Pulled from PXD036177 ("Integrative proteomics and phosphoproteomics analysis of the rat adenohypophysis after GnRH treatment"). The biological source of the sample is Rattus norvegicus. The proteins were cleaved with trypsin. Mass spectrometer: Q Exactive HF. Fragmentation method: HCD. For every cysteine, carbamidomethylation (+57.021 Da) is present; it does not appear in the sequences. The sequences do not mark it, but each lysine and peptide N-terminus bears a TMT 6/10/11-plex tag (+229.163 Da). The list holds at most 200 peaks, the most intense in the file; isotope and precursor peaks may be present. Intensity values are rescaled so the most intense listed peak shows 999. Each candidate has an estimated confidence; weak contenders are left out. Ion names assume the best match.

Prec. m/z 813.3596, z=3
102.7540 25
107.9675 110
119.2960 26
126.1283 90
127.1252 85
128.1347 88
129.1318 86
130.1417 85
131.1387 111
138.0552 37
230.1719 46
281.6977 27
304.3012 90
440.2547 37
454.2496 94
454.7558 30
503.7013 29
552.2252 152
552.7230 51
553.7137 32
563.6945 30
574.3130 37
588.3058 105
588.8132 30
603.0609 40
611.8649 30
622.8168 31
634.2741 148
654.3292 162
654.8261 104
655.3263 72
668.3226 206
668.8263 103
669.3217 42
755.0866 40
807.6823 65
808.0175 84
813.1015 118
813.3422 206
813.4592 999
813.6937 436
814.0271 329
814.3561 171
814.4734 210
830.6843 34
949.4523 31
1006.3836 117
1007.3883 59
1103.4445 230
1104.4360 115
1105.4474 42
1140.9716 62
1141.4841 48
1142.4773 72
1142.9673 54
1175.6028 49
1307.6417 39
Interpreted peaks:
  634.27 y5
  1006.38 y8
  503.70 y8^2
  1103.44 y9
  552.23 y9^2
  454.25 b3^2
  1175.60 b6
  588.31 b6^2
  668.32 b7^2
  807.68 precursor-NH3^3
  230.17 whole tag
  126.13 reporter
  127.13 reporter
  128.13 reporter
  129.13 reporter
  130.14 reporter
  131.14 reporter
  454.76 b3^2 13C
  552.72 y9^2 13C
  588.81 b6^2 13C
  668.83 b7^2 13C
  669.32 b7^2 13C2
  808.02 precursor-NH3^3 13C
  1007.39 y8 13C
Assignment: KCCPGNCPPCDQNCGR [0.90]
Modifications: only the fixed ones; Formula: C89[13C]8H158N30[15N]2O31S5; Calculated mass: 2437.0583 Da; Cleavages seen: 5 of 15; Order taken from the database: K1-C3, P4-N6, P9-D11, Q12-R16